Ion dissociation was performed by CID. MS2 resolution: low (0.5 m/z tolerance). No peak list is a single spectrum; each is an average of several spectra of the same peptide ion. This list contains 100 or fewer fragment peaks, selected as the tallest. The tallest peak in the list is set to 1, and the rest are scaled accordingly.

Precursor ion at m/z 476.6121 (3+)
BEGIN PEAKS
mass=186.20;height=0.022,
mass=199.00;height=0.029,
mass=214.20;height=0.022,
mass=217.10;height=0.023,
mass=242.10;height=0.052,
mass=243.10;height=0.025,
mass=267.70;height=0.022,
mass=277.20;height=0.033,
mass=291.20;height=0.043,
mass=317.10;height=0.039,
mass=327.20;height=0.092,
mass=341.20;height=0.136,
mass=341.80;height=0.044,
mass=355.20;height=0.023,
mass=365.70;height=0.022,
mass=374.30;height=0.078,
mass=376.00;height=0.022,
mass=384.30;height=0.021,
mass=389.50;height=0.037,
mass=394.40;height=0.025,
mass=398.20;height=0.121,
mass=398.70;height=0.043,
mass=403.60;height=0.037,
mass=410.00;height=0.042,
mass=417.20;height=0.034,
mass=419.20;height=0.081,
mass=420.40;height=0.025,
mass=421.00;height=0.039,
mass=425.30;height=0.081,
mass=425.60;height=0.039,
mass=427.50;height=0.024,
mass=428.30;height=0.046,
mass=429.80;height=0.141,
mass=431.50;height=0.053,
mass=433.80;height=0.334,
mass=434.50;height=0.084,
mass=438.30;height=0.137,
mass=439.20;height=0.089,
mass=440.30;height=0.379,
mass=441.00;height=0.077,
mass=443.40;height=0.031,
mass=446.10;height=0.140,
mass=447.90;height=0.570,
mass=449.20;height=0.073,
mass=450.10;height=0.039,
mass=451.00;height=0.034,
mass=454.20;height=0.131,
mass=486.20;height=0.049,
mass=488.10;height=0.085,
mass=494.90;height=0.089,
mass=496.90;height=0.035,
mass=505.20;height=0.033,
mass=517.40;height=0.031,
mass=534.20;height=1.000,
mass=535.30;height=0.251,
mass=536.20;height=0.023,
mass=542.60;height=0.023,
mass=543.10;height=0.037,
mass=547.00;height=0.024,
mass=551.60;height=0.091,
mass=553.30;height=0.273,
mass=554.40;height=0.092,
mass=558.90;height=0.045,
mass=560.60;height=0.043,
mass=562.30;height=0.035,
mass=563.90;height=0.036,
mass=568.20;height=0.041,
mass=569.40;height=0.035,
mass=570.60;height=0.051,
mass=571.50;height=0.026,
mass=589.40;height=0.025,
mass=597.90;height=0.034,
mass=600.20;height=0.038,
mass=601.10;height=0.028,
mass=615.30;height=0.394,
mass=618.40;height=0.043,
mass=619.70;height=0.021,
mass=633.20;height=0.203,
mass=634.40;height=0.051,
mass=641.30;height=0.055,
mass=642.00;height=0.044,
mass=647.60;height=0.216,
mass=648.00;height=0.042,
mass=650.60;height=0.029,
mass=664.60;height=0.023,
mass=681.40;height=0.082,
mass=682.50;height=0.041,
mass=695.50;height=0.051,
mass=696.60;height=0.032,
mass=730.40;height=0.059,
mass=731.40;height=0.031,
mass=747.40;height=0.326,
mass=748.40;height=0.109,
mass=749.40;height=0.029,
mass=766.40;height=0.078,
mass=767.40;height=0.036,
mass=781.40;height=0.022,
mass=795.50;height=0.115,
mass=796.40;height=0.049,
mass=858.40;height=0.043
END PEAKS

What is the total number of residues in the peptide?
A total of 13 residues.

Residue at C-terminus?
Lysine, i.e. K.

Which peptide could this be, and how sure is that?
1. KVVILQNVDQGSK	very high

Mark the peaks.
{"y3": 291.20, "y4": 419.20, "y5": 534.20, "y6": 633.20, "y7": 747.40, "y8++": 438.30, "y9++": 494.90, "y10++": 551.60, "b3": 327.20, "b4": 440.30, "b5": 553.30, "b6": 681.40, "b6++": 341.20, "b7": 795.50, "b7++": 398.20, "b8++": 447.90, "y4 isotope": 420.40, "y5 isotope": 535.30, "b5 isotope": 554.40, "b6 isotope": 682.50, "y7 isotope": 748.40, "b7 isotope": 796.40}

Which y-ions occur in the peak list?
y3, y4, y5, y6, y7, y8, y9 and y10.

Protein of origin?
Large ribosomal subunit protein eL27B (rpl2702, O74538), residues 22 to 34.

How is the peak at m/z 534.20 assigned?
At m/z 534.20 the ion is y5, which denotes the last 5 residues (DQGSK), charge 1+.